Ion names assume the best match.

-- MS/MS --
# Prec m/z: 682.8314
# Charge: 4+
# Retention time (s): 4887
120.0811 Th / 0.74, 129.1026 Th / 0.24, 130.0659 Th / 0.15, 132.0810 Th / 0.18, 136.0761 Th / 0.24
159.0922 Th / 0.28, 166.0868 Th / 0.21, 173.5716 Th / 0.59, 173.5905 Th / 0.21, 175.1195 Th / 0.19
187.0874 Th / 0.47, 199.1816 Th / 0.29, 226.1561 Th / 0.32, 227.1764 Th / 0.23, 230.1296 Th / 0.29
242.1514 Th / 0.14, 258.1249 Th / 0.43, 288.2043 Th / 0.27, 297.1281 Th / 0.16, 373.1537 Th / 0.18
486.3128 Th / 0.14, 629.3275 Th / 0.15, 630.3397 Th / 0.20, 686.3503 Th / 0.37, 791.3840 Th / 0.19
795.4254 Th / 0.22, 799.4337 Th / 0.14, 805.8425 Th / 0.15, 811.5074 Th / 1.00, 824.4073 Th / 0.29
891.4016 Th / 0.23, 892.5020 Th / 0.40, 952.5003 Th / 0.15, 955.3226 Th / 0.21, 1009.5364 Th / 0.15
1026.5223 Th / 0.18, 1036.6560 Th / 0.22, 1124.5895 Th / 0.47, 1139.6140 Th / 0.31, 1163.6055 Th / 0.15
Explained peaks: 120.0811 -> immonium F | 159.0922 -> immonium W | 175.1195 -> y1 | 230.1296 -> a2 | 258.1249 -> b2 | 288.2043 -> y2 | 791.3840 -> y20 3+ | 811.5074 -> y7 | 1036.6560 -> y9
Match: AWVWNTHADFADEC[Methylthio]PKPELLAIR
Probability correct: 90%
Lower-ranked matches: nothing close
PTMs: methylthio (MMTS) blocking on C14; Precursor error: +1.0 ppm; Cleavages seen: 6 of 22; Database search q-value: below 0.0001; Observed mass: 2727.296 Da; Order not shown by the fragments: A1-W2, W4-C14, P15-K16, P17-A21

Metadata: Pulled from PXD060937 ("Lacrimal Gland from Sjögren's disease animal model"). The analysed material came from Mus musculus. Experimental condition: material: lacrimal gland; strain: NOR/LtJ (NOD-derived); health: Sjögren's disease model (dry eye); time: 38 weeks of age; extract: urea lysate, S-Trap tryptic digest. Protease for the digest: trypsin. Instrument = Orbitrap Fusion ETD; fragmentation = HCD.